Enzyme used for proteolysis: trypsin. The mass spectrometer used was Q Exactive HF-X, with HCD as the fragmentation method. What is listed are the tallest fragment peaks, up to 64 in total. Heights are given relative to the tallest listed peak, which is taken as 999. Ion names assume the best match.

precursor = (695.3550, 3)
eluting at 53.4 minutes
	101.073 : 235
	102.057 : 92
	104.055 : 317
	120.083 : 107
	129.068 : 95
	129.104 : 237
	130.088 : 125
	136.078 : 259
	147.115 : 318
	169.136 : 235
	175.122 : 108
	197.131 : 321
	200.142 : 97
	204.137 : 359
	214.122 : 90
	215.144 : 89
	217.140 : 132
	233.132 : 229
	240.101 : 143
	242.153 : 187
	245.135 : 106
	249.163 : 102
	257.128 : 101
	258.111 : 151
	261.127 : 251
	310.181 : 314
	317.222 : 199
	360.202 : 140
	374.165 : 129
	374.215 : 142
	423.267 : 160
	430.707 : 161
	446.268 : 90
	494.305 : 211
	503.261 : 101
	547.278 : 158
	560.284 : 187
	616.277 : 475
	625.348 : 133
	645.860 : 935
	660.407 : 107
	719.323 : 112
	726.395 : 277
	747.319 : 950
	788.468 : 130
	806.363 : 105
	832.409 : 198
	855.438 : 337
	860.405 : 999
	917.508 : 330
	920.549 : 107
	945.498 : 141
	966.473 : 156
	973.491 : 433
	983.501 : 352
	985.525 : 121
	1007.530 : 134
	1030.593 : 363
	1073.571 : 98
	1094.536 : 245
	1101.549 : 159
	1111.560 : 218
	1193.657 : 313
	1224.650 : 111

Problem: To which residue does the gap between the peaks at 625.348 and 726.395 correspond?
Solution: The two peaks differ by 101.047; this matches threonine (T), residue mass 101.048.

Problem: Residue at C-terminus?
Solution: Lysine [K].

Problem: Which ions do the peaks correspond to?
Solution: y1 at 147.12, y2 at 310.18, y3 at 423.27, y4 at 494.31, y5 at 625.35, y6 at 726.40, y7 at 855.44, y8 at 983.50, y9 at 1111.56, y10 at 1224.65, b5 at 616.28, b6 at 747.32, b6^2 at 374.17, b7 at 860.41, b7^2 at 430.71, b8 at 973.49, b9 at 1101.55, y1-H2O at 129.10, y1-NH3 at 130.09, y8-NH3 at 966.47, y9-NH3 at 1094.54, y9-H2O^2 at 547.28, a6 at 719.32, a7 at 832.41, a8 at 945.50, internal ML-CO at 217.14, internal QE-H2O at 240.10, internal LQ at 242.15, internal ML at 245.14, internal QQ at 257.13, internal QE at 258.11, Imm-Q at 101.07, Imm-E at 102.06, Imm-M at 104.06, Imm-Y at 136.08

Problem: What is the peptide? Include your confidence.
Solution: DRDTQMLLQQETMALYK, 0.99